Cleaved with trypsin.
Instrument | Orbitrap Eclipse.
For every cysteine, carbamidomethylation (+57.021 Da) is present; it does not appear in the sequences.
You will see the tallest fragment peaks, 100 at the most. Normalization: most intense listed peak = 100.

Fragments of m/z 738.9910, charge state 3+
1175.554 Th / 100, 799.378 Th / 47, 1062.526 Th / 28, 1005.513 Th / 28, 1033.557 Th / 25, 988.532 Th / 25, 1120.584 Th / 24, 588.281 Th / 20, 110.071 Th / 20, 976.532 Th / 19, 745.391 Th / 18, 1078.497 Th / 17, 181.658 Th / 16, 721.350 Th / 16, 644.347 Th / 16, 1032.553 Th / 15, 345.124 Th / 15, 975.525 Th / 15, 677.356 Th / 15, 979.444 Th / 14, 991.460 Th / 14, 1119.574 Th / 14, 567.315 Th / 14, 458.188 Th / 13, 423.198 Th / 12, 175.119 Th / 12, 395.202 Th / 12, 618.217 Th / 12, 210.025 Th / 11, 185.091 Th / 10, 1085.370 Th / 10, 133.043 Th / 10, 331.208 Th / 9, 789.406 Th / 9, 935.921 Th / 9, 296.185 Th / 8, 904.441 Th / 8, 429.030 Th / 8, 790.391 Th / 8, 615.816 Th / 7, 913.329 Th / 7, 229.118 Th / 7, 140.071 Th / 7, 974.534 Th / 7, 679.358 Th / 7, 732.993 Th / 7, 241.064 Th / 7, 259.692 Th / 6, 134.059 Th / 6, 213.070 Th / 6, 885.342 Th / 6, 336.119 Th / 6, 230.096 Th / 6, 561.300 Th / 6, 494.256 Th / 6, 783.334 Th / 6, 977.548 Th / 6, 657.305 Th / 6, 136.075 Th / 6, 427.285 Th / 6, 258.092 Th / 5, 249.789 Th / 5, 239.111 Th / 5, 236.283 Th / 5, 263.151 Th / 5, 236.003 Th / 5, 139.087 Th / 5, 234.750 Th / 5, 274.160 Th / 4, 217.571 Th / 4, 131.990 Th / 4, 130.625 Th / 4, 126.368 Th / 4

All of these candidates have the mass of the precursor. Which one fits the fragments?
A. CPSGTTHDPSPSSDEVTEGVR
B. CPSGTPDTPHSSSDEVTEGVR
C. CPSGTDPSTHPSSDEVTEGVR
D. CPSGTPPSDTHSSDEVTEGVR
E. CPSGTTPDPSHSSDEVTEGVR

Pick C, CPSGTDPSTHPSSDEVTEGVR. The counts of b and y ions that match are 14 for A, 12 for B, 16 for C, 12 for D and 12 for E.

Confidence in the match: 0.99
Fragment ions:
mz,ion
175.119,y1
331.208,y3
561.300,y5
789.406,y7
395.202,y7++
904.441,y8
991.460,y9
1078.497,y10
1175.554,y11
588.281,y11++
799.378,y15++
935.921,y18++
979.444,y19++
258.092,b2
345.124,b3
618.217,b6
885.342,b9-H2O
133.043,a1
230.096,a2
732.993,prec-H2O+++
185.091,int PS
229.118,int EV
423.198,int PSTH
458.188,int PSGTD
110.071,Imm-H
Likely interfering peptide: EGTEGPYTGNGGAIR (2+, m/z 739.85): y7 644.347, y8 745.391, y10 1005.513, y11 1062.526